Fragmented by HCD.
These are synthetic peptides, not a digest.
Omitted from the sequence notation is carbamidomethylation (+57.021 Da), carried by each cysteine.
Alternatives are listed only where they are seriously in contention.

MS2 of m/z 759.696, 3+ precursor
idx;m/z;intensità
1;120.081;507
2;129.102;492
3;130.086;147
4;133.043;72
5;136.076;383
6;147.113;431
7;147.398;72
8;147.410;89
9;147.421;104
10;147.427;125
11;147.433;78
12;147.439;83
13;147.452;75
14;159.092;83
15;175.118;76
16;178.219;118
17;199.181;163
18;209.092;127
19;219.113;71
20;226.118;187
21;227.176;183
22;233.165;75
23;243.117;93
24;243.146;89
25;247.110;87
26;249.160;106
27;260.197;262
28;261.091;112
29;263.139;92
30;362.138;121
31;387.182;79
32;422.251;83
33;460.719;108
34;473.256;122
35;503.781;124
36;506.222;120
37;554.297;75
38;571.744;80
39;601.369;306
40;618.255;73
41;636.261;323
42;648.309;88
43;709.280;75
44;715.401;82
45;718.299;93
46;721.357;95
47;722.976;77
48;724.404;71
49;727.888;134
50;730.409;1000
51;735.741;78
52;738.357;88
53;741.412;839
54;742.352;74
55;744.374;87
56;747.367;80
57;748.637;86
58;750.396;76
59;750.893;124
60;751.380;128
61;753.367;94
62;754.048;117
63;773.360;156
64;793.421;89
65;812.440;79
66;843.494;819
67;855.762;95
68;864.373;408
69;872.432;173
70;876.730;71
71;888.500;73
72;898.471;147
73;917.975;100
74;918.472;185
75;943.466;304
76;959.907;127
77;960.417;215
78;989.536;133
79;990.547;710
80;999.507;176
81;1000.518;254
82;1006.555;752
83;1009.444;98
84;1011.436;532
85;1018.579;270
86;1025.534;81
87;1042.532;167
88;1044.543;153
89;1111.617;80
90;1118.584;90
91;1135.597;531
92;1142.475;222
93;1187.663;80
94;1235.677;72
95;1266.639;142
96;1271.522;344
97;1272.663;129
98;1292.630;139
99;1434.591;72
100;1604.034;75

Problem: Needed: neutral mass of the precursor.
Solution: Computed: 2276.066 Da. Method: (m/z − 1.00728) × 3.

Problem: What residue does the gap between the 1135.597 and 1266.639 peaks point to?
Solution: The separation is 131.042, consistent with methionine (M) at residue mass 131.040.

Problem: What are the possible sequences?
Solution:
- KCIASSGCFMEYLENQVIK (0.99)

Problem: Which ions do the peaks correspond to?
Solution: y(6) 730.409; y(7) 843.494; y(8) 1006.555; b(9) 1011.436; y(9) 1135.597; imm F 120.081; y(1)-H2O 129.102; y(1) 147.113; b(8) 864.373; imm Y 136.076; b(11) 1271.522; b(11)++ 636.261; y(5) 601.369; y(2) 260.197; b(10) 1142.475; b(16)++ M+1 960.417; y(1)-NH3 130.086; y(10) 1266.639; y(8)-NH3 989.536; b(16)++ 959.907; y(8)++ 503.781; b(4) 473.256; b(9)++ 506.222; int(ME) 261.091; b(17)++ 1009.444; y(9)-NH3 1118.584; y(7)++ 422.251; b(10)++ 571.744; b(12)-NH3++ 709.280; b(12) 1434.591; imm C(cam) 133.043

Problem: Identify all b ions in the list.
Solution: b4, b8, b9, b10, b11, b12, b16 and b17.

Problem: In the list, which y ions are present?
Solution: y1, y2, y5, y6, y7, y8, y9 and y10.